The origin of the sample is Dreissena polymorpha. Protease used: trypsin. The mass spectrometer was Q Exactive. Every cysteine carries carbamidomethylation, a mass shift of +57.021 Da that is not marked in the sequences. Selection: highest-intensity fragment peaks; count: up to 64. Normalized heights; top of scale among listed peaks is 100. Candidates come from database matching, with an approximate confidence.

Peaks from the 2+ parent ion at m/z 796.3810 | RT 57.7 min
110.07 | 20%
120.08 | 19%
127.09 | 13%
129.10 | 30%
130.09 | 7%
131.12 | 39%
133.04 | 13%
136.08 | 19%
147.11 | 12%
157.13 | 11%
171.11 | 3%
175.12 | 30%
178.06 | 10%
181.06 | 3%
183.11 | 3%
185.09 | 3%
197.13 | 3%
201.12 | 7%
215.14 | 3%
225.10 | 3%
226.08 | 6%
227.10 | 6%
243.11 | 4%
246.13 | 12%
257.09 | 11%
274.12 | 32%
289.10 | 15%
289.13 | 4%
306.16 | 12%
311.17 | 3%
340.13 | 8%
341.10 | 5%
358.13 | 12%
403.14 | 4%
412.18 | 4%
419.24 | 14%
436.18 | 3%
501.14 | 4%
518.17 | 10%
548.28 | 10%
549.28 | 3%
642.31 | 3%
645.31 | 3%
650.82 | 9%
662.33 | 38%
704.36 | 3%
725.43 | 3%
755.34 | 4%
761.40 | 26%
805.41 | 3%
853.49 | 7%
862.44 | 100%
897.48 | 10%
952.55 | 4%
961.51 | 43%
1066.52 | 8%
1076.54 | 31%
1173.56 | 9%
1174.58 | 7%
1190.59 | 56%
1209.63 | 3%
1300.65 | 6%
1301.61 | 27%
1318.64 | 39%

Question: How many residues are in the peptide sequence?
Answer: The peptide is 13 residues long.

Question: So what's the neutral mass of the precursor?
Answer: It is 1590.747 Da, since (m/z − 1.00728) × 2 gives that value.

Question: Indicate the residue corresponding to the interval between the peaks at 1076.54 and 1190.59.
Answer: The peaks are 114.05 apart, matching asparagine (N) with residue mass 114.04.

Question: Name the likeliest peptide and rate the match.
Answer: LCQNDVTVNELMR
Assignment confidence: near certain
Other contenders: none

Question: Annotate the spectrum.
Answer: immonium C(cam) 133.04; y1+ 175.12; internal VT-H2O 183.11; internal VT 201.12; internal QN 243.11; a2+ 246.13; b2+ 274.12; internal CQ 289.10; y2-NH3+ 289.13; y2+ 306.16; internal QND 358.13; internal CQN 403.14; y3+ 419.24; internal CQND 518.17; y4+ 548.28; y5-NH3+ 645.31; y11-H2O++ 650.82; y5+ 662.33; y6+ 761.40; y7+ 862.44; y8+ 961.51; y9+ 1076.54; y10-NH3+ 1173.56; y10+ 1190.59; y11-NH3+ 1301.61; y11+ 1318.64

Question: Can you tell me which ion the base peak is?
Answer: The ion y7+ gives the peak at m/z 862.44; it corresponds to the last 7 residues (TVNELMR), charge 1+.